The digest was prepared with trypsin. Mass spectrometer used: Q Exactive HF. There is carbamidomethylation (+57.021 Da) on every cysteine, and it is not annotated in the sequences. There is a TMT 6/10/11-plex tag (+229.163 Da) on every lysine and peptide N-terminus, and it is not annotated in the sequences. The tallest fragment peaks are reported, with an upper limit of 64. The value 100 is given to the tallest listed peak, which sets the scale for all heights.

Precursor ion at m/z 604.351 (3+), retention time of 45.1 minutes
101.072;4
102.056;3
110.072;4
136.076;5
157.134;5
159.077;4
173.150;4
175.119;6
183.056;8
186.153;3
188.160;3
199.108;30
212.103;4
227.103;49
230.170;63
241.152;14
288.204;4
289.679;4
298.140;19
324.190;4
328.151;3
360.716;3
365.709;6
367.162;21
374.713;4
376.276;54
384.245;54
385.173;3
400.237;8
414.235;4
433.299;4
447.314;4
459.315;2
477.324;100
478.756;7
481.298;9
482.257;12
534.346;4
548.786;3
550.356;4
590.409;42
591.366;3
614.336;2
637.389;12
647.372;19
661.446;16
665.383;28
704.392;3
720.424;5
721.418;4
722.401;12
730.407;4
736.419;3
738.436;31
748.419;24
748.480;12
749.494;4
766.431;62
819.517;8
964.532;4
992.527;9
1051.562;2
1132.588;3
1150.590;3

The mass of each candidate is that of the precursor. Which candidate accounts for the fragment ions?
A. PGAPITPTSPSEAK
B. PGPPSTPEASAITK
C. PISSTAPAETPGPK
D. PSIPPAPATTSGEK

Best fit: B

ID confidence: 0.99
Peak labels: 102.056 = imm(E), 159.077 = int(AS), 199.108 = int(TP), 227.103 = int(PE), 230.170 = cleaved tag, 298.140 = int(PEA), 328.151 = int(TPE), 376.276 = y1, 384.245 = b2, 385.173 = int(PEAS), 459.315 = y2-H2O, 477.324 = y2, 481.298 = b3, 590.409 = y3, 637.389 = a5, 647.372 = b5-H2O, 661.446 = y4, 665.383 = b5, 738.436 = a6, 748.419 = b6-H2O, 748.480 = y5, 766.431 = b6, 819.517 = y6, 964.532 = a8, 992.527 = b8, 1132.588 = b10-H2O, 1150.590 = b10